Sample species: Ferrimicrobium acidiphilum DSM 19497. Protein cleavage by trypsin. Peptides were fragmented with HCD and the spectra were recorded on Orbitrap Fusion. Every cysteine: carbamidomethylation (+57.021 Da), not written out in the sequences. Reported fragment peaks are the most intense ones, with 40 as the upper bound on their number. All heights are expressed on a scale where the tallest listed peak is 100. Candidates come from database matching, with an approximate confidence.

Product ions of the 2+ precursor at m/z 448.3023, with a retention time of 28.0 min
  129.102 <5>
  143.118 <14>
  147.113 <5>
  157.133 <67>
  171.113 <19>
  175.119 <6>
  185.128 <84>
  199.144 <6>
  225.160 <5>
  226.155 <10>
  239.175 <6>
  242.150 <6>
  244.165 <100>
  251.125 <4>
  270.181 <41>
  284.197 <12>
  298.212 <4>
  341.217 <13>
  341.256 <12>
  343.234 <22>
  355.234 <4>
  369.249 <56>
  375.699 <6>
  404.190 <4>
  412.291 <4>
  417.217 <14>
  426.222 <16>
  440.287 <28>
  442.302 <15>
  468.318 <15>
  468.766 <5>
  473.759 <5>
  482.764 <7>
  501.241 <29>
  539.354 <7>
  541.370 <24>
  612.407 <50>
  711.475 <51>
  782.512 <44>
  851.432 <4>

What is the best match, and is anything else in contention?
IAVAVVVPK [very strong, 99%]

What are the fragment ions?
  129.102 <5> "y1-H2O"
  143.118 <14> "internal AV-CO"
  147.113 <5> "y1"
  157.133 <67> "a2"
  171.113 <19> "internal AV"
  175.119 <6> "?"
  185.128 <84> "b2"
  199.144 <6> "internal VV"
  225.160 <5> "?"
  226.155 <10> "y2-H2O"
  239.175 <6> "?"
  242.150 <6> "internal AVA"
  244.165 <100> "y2"
  251.125 <4> "?"
  270.181 <41> "internal VAV"
  284.197 <12> "b3"
  298.212 <4> "internal VVV"
  341.217 <13> "internal AVAV"
  341.256 <12> "?"
  343.234 <22> "y3"
  355.234 <4> "b4"
  369.249 <56> "internal VAVV"
  375.699 <6> "?"
  404.190 <4> "?"
  412.291 <4> "?"
  417.217 <14> "?"
  426.222 <16> "?"
  440.287 <28> "?"
  442.302 <15> "y4"
  468.318 <15> "?"
  468.766 <5> "?"
  473.759 <5> "?"
  482.764 <7> "?"
  501.241 <29> "?"
  539.354 <7> "?"
  541.370 <24> "y5"
  612.407 <50> "y6"
  711.475 <51> "y7"
  782.512 <44> "y8"
  851.432 <4> "?"

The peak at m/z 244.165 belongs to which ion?
Peak at m/z 244.165, assigned y2: the last 2 residues (PK), charge 1+.